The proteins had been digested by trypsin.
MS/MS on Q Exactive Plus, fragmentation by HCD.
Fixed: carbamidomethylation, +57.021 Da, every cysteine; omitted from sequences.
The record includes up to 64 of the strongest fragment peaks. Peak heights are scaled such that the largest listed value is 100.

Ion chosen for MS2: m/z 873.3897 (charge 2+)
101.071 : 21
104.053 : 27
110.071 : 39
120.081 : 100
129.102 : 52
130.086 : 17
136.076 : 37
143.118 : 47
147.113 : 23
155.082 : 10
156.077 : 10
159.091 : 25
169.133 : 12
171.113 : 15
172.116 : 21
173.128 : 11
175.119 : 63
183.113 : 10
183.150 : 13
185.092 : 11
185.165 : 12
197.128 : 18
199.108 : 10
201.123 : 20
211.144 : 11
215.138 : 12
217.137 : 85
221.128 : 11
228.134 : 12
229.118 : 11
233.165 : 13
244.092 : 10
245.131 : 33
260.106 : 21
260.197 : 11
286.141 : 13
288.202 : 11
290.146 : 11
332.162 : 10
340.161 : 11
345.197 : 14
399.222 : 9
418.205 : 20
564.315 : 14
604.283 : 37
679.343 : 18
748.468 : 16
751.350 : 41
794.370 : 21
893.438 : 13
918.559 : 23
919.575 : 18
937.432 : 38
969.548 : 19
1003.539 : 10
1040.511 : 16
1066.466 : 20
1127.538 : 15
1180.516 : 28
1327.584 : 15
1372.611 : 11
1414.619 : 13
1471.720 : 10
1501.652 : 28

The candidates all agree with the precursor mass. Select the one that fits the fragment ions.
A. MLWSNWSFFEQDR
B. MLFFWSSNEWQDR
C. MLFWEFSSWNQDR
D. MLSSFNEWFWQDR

D
b and y ions matched to peaks: 5 for A, 6 for B, 5 for C and 13 for D.

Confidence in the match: 0.99
Fragment matches: 175.119 [y(1)] | 290.146 [y(2)] | 418.205 [y(3)] | 604.283 [y(4)] | 751.350 [y(5)] | 937.432 [y(6)] | 1066.466 [y(7)] | 1180.516 [y(8)] | 1327.584 [y(9)] | 1414.619 [y(10)] | 1501.652 [y(11)] | 245.131 [b(2)] | 332.162 [b(3)] | 217.137 [a(2)] | 173.128 [int(LS-CO)] | 183.113 [int(LS-H2O)] | 201.123 [int(LS)] | 244.092 [int(NE)] | 101.071 [immonium Q] | 104.053 [immonium M] | 120.081 [immonium F] | 159.091 [immonium W]